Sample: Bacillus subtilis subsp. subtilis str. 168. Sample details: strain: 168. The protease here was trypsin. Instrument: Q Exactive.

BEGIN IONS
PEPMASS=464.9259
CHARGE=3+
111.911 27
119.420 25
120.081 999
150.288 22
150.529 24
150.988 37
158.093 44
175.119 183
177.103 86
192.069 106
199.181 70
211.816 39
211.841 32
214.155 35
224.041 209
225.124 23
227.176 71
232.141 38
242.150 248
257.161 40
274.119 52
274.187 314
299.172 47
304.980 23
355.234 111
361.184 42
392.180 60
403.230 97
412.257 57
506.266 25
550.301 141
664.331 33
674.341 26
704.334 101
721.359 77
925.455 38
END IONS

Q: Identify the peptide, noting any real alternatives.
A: IQLIGFGNFEVR (high)

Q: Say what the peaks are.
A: y1 175.12; y2 274.19; y3 403.23; y4 550.30; y6 721.36; y6²⁺ 361.18; y8 925.46; b2 242.15; b3 355.23; y1-NH3 158.09; y2-NH3 257.16; y6-NH3 704.33; b2-NH3 225.12; a2 214.16; internal LI-CO 199.18; internal LI 227.18; internal QLIG 412.26; imm(F) 120.08